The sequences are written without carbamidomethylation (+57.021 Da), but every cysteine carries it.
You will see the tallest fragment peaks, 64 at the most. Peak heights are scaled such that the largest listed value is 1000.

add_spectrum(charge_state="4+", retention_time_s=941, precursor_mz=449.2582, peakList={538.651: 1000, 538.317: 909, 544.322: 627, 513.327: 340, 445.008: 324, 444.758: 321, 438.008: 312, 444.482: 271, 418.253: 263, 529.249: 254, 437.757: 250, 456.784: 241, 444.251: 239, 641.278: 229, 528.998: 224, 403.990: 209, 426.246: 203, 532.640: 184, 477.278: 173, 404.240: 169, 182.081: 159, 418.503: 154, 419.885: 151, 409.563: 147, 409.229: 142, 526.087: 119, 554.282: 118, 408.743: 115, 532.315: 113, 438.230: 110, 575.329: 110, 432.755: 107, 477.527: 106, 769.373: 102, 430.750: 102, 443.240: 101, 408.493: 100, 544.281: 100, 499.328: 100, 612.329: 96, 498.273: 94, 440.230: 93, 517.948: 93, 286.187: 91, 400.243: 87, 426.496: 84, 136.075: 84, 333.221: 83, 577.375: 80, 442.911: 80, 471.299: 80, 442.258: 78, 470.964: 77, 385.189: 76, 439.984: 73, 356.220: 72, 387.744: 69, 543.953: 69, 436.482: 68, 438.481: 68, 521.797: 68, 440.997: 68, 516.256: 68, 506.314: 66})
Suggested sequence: AKRSKVEIIKEKSDY - 99%
Modifications: none
Monoisotopic mass: 1793.0047 Da
From protein: Uncharacterized protein (CHLRE_08g365692v5, A0A2K3DGU2)
Position in protein: 38-52
Species: Chlamydomonas reinhardtii
Stretches of unproven order: A1-K5, V6-E7, E11-K12, S13-D14
Fragment assignments:
136.075 imm Y
182.081 y1
286.187 b5++
356.220 internal EII
385.189 y6++
400.243 b7++
426.246 b4-NH3
444.758 prec-H2O++++
445.008 prec-H2O++++ 13C
456.784 b8++
470.964 b12+++
471.299 b12+++ 13C
498.273 y8++
513.327 b9++
538.317 b14+++
538.651 b14+++ 13C
554.282 y9-NH3++
577.375 b10++
612.329 y10++
641.278 y5
769.373 y6

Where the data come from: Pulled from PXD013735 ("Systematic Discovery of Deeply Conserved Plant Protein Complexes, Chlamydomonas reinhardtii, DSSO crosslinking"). The sample derives from Chlamydomonas reinhardtii. The sample: run type: fraction series; strain: UTEX 90; material: whole-cell native extract; treatment: DSSO crosslinking (0.5 mM, 1 hour); extract: size exclusion chromatography fraction of native extract; fraction: SEC fraction 15. Digestion was done with chymotrypsin. Tandem mass spectra were obtained on Orbitrap Fusion Lumos by means of CID fragmentation.